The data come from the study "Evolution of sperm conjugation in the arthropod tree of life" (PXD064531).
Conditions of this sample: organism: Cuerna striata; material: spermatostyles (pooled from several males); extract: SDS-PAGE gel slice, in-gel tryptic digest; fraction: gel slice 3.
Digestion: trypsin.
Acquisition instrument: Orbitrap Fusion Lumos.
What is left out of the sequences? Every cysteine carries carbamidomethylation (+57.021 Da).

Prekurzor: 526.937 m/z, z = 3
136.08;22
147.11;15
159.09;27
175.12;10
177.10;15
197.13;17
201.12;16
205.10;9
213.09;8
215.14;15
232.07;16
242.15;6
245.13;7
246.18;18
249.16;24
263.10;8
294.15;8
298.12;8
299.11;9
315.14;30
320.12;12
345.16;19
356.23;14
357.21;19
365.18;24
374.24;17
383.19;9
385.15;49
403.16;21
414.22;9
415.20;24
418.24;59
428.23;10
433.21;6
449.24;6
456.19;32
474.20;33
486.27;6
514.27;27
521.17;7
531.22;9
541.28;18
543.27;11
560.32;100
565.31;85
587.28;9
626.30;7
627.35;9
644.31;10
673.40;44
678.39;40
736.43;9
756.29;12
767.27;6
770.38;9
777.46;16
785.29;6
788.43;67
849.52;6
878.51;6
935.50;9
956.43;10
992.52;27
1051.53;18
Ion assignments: y1 +K 147.11 | y2 +V 246.18 | y3 +Q 374.24 | y4 +W 560.32 | y5 +L 673.40 | y6 +D 788.43 | y7 +F 935.50 | y8 +G 992.52 | b3 +EIC 403.16 | b4 +A 474.20 | b5 +I 587.28 | b6 +G 644.31 | y3-H2O 356.23 | y3-NH3 357.21 | b3-H2O 385.15 | b4-H2O 456.19 | b6-H2O 626.30 | a2 215.14 | int GF-CO 177.10 | int GF 205.10 | int CA 232.07 | int AIG 242.15 | int FD 263.10 | int WQ 315.14 | int GFD 320.12 | int ICA 345.16 | int LWQ 428.23 | int IGFD 433.21 | imm W 159.09
Possible sequences:
  EICAIGFDLWQVK [firm, 99%]
Theoretical neutral mass: 1577.7912 Da; Cleavages seen: 10 of 12; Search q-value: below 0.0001; Neutral mass: 1577.789 Da; Residues whose order the peaks leave open: E1-C3